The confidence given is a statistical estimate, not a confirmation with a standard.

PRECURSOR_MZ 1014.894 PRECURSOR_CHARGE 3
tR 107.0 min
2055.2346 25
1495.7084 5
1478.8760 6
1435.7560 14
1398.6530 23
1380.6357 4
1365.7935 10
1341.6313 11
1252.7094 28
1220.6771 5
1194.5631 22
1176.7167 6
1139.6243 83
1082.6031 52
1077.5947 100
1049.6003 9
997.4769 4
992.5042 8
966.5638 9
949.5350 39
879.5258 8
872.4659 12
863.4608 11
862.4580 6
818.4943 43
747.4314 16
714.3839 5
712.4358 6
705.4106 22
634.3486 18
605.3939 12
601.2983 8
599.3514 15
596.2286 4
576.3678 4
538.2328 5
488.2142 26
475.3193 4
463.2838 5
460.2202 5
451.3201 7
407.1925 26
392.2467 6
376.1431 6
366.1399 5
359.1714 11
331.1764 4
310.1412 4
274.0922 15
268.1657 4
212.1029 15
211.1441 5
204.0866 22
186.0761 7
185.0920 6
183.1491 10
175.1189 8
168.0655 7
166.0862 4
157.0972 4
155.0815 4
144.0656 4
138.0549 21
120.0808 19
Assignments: 175.1189 = y1 +R, 599.3514 = y5, 712.4358 = y6 +L, 872.4659 = y7 +C[Carbamidomethyl], 1082.6031 = y9 +PI, 1139.6243 = y10 +G, 1252.7094 = y11 +L, 1365.7935 = y12 +L, 1478.8760 = y13 +L, 475.3193 = b2 +[TMTpro]-GL, 576.3678 = b3 +T, 705.4106 = b4 +E, 818.4943 = b5 +L, 949.5350 = b6 +M, 1077.5947 = b7 +Q, 1435.7560 = b10 +PNF, 1049.6003 = a7, 155.0815 = int. GP, 183.1491 = int. PI-CO, 211.1441 = int. PI, 212.1029 = int. PN, 268.1657 = int. LGP, 359.1714 = int. PNF, 488.2142 = int. PNFE, 601.2983 = int. PNFEL, 714.3839 = int. PNFELL, 120.0808 = imm F
Sequence: [TMTpro]-GLTELMQPNFELLLGPIC[Carbamidomethyl]LPLVDR - 0.99
Molecular formula: C132[13C]7H229N31[15N]2O38S2 | Monoisotopic mass: 3041.6618 Da | Intensity explained: 61% | Bond coverage: 16 of 23 | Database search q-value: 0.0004 | Order taken from the database: G1-L2, P8-F10, P16-I17, P20-D23

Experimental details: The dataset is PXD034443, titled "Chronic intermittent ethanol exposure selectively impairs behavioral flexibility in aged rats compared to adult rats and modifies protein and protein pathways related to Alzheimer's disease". The biological material was derived from Rattus norvegicus. Experimental condition: material: hippocampus; time: young adult (8 weeks old at start); tmt mix: ethanol gavage and water gavage rats; fraction: 18. The digestion used trypsin. The spectra were recorded on Q Exactive HF.